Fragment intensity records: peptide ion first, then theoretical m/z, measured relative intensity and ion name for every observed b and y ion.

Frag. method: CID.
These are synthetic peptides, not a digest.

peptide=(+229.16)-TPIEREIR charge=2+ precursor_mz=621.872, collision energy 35
m=955.541 i=10000 = b6
m=288.203 i=7617 = y2
m=573.347 i=3015 = y4
m=670.397 i=3015 = b4
m=912.526 i=3015 = y7
m=331.218 i=2063 = b1
m=534.816 i=1746 = b7^2
m=456.767 i=1587 = y7^2
m=1068.625 i=1428 = b7
m=417.246 i=1111 = y3
m=826.498 i=952 = b5
m=287.177 i=635 = y4^2
m=541.355 i=635 = b3
m=478.274 i=476 = b6^2
m=413.753 i=317 = b5^2
m=175.119 i=159 = y1

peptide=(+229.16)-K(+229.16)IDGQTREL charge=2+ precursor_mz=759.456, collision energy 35
m=703.373 i=10000 = y6
m=815.539 i=6401 = b3
m=693.909 i=1400 = b8^2
m=629.388 i=1000 = b7^2
m=587.428 i=600 = b1
m=931.484 i=400 = y8
m=818.400 i=300 = y7
m=700.512 i=200 = b2
m=500.813 i=100 = b5^2
m=518.293 i=100 = y4
m=646.352 i=100 = y5
m=1000.619 i=100 = b5

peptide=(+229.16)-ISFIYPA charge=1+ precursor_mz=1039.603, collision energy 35
m=853.502 i=10000 = b5
m=690.439 i=4600 = b4
m=577.355 i=1600 = b3
m=430.286 i=400 = b2
m=950.555 i=400 = b6
m=343.254 i=200 = b1

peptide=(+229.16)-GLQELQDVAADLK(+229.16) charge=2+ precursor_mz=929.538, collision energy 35
m=489.360 i=10000 = y2
m=1013.547 i=9399 = b7
m=1369.716 i=7900 = b11
m=845.529 i=5801 = y6
m=657.377 i=4099 = b4
m=1112.615 i=3301 = b8
m=746.461 i=3101 = y5
m=770.461 i=2500 = b5
m=1183.652 i=2500 = b9
m=1201.699 i=2200 = y9
m=960.556 i=2100 = y7
m=376.276 i=2000 = y1
m=898.520 i=2000 = b6
m=528.334 i=1700 = b3
m=675.424 i=1700 = y4
m=1088.615 i=1600 = y8
m=604.387 i=1500 = y3
m=1254.689 i=1400 = b10
m=400.276 i=1000 = b2
m=1330.742 i=1000 = y10
m=1482.800 i=1000 = b12
m=1458.800 i=500 = y11
m=287.192 i=400 = b1
m=1571.884 i=200 = y12